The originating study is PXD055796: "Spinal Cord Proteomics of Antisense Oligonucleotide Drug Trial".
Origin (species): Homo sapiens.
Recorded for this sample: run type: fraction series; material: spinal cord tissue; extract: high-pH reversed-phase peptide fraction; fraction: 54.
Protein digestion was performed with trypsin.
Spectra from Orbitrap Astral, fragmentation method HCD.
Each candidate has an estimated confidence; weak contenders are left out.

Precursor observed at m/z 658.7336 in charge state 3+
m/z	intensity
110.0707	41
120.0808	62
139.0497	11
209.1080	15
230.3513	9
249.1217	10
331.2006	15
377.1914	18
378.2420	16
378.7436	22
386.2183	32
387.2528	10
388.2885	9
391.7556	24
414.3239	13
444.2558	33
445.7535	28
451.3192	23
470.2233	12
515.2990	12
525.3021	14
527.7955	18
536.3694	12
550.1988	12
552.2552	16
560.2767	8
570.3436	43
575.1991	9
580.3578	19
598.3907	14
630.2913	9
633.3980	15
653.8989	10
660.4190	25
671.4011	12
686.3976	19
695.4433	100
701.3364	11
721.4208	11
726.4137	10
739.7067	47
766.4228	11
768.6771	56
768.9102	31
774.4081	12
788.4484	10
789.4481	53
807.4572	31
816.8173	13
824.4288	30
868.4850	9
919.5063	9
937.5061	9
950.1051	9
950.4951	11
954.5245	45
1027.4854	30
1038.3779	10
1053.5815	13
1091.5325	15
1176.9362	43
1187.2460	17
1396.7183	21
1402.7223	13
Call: [TMTpro]-ITNSSFVLIPFK[TMTpro]
Conf.: 99%
Modified residues: a TMTpro tag on the N-terminus and a TMTpro tag on K12
Formula: C82[13C]14H154N16[15N]4O23
Theoretical neutral mass: 1973.1847 Da
Intensity explained: 28%
Bond coverage: 7 of 11
Neutral mass: 1973.179 Da
Annotated peaks:
451.32	y1
598.39	y2
695.44	y3
671.40	y9++
633.40	b3
807.46	b5
954.52	b6
1053.58	b7
789.45	b5-H2O
937.51	b6-NH3
120.08	imm(F)